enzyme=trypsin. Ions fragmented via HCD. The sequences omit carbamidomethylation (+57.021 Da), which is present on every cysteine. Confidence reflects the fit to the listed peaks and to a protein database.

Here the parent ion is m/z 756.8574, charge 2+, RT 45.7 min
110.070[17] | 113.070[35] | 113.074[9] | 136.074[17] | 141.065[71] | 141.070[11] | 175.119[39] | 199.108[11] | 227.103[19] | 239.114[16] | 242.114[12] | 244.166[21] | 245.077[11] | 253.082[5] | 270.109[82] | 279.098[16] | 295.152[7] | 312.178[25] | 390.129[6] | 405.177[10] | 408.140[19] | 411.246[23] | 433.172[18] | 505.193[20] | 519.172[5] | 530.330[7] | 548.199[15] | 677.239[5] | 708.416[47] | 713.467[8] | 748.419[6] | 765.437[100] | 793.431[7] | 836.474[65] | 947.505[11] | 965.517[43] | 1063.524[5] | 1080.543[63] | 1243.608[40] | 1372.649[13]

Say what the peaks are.
y1 175.12 | y2 312.18 | y3 411.25 | y6 708.42 | y7 765.44 | y8 836.47 | y9 965.52 | y10 1080.54 | y11 1243.61 | y12 1372.65 | b1 141.07 | b2 270.11 | b3 433.17 | b4 548.20 | b5 677.24 | y2-NH3 295.15 | y9-H2O 947.51 | y10-NH3 1063.52 | a1 113.07 | a2 242.11 | a3 405.18 | int(DE) 245.08 | int(YD) 279.10 | int(EYD-H2O) 390.13 | int(EYD) 408.14 | imm(H) 110.07 | imm(Y) 136.07

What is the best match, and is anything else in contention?
[Carbamyl]-PEYDEAGPSIVHR
Reliability: 0.99
Runners-up: none

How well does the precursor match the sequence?
Theoretical m/z 756.8575; mass error -0.1 ppm.

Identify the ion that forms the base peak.
Assignment for m/z 765.437: y7, i.e. the last 7 residues (GPSIVHR), charge 1+.

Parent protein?
Actin, gamma-enteric smooth muscle (ACTG2, P63267), residues 361 to 373.